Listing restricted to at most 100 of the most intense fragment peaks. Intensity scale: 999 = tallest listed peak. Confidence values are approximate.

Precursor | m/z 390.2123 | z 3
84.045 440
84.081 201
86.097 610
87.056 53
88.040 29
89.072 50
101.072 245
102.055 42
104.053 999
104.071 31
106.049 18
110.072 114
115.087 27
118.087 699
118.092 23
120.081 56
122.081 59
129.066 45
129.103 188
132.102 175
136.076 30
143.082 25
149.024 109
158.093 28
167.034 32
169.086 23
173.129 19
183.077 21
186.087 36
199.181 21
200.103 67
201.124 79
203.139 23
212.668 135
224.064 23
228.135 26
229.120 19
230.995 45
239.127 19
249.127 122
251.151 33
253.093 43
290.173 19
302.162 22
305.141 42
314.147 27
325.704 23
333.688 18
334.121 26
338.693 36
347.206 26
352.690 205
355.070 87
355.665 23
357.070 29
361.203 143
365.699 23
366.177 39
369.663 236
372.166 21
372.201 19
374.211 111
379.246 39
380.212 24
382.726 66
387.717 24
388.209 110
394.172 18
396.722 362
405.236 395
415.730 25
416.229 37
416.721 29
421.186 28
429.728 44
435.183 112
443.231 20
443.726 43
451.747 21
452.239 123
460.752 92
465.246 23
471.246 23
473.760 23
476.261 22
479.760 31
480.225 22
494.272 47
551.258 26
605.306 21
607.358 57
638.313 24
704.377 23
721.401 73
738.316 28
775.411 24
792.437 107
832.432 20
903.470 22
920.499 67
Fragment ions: [(104.053, "Imm-M"), (118.087, "y1"), (86.097, "Imm-L/I"), (84.045, "Imm-Q-NH3"), (396.722, "b7^2"), (101.072, "Imm-Q"), (352.690, "b6-NH3^2"), (84.081, "Imm-K-NH3"), (361.203, "b6^2"), (452.239, "b8-NH3^2"), (249.127, "y2"), (110.072, "Imm-H"), (388.209, "b7-NH3^2"), (792.437, "b7"), (460.752, "b8^2"), (201.124, "internal DI-CO"), (721.401, "b6"), (920.499, "b8"), (200.103, "internal AQ"), (607.358, "b5"), (87.056, "Imm-N"), (494.272, "b4"), (253.093, "internal HD"), (379.246, "b3"), (366.177, "internal LHD"), (186.087, "internal NA"), (251.151, "internal LH"), (88.040, "Imm-D"), (158.093, "internal NA-CO"), (314.147, "internal NAQ"), (228.135, "internal IN"), (387.717, "b7-H2O^2"), (775.411, "b7-NH3"), (704.377, "b6-NH3"), (476.261, "b4-H2O"), (480.225, "internal HDIN"), (903.470, "b8-NH3"), (451.747, "b8-H2O^2"), (239.127, "b4-NH3^2"), (229.120, "internal DI")]
Rank 1: KLHDINAQMV
Posterior probability: 99%
Mass error: +6.9 ppm
Intensity explained: 64%
Source protein: AP-2 complex subunit beta (AP2B1, P63010)
Precursor neutral mass: 1167.615 Da

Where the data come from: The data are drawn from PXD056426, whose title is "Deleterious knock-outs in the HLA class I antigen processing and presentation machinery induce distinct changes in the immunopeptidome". organism=Homo sapiens. Conditions of this sample: strain: HAP1; material: cultured cells; extract: HLA class I immunopeptides (W6/32 immunoprecipitation). Digestion enzyme: none used. Mass spectrometer Q Exactive HF, fragmentation HCD.